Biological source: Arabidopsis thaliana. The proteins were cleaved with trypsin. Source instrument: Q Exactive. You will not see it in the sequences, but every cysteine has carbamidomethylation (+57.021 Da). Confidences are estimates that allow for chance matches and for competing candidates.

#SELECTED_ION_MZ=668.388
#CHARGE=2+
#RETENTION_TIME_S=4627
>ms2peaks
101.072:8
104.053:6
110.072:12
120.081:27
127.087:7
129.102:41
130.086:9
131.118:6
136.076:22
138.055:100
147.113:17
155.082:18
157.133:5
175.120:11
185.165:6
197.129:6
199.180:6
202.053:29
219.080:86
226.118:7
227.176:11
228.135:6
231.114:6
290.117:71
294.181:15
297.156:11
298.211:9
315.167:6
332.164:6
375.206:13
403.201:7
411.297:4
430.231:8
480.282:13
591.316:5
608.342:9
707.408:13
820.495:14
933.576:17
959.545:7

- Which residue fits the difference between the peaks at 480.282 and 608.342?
  The residue mass of glutamine (Q) is 128.059, which matches the gap of 128.060.

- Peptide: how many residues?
  Residue count: 12.

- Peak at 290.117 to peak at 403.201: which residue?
  Gap: 113.084 | Match: leucine or isoleucine (L/I) | Residue mass: 113.084

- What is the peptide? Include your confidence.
  AM[Oxidation]AIILVQSVFK
Reliability: 99%

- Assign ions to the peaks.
  immonium Q (101.072), immonium M (104.053), immonium F (120.081), y1-H2O (129.102), y1-NH3 (130.086), y1 (147.113), b2-CH4SO (155.082), int. II-CO (199.180), b2 (219.080), b3-CH4SO (226.118), int. II (227.176), int. VQ (228.135), b3 (290.117), y2 (294.181), int. VQS-H2O (297.156), int. AII (298.211), int. VQS (315.167), int. M[Oxidation]AI (332.164), a4 (375.206), b4 (403.201), int. AIIL (411.297), y4 (480.282), y5-NH3 (591.316), y5 (608.342), y6 (707.408), y7 (820.495), y8 (933.576)

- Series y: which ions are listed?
  y1, y2, y4, y5, y6, y7 and y8.

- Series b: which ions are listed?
  b2, b3 and b4.

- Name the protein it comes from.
  Vacuolar protein sorting-associated protein 35C (VPS35C, A8R7K9), residues 426 to 437; the same sequence is also encoded elsewhere (other genes: 3).

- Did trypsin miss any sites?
  Zero missed sites.